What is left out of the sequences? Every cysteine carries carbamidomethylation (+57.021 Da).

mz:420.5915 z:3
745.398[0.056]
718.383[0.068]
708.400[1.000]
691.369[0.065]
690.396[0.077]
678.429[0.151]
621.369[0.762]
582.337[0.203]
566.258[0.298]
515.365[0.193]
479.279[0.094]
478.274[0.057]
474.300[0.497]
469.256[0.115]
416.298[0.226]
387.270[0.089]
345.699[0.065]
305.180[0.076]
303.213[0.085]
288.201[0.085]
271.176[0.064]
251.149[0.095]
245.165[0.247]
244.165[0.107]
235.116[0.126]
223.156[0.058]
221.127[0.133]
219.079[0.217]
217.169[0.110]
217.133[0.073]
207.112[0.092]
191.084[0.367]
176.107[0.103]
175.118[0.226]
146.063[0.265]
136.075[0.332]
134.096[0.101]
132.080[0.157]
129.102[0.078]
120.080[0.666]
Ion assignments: 120.080 [Imm-F] | 136.075 [Imm-Y] | 175.118 [y1] | 223.156 [a2] | 251.149 [b2] | 303.213 [y2] | 416.298 [y3] | 469.256 [b4] | 479.279 [b8++] | 515.365 [y4] | 582.337 [b5] | 678.429 [y5] | 745.398 [b6]
Interpretation: HLFALYVIKR [0.99]
Calculated monoisotopic mass: 1258.7550 Da | Intensity explained: 32% | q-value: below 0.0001 | From protein: carnitine O-palmitoyltransferase (cpt-1, Q9U2F2) | Residues: 656-665 | Order not shown by the fragments: H1-L2, F3-A4

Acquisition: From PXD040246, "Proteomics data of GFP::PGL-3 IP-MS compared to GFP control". The sample under study is from Caenorhabditis elegans. Conditions of this sample: material: embryos; treatment: heat stress (26 °C); extract: GFP-Trap immunoprecipitation. Digestion enzyme: trypsin. Instrument: Orbitrap Exploris 480 (fragmentation by HCD).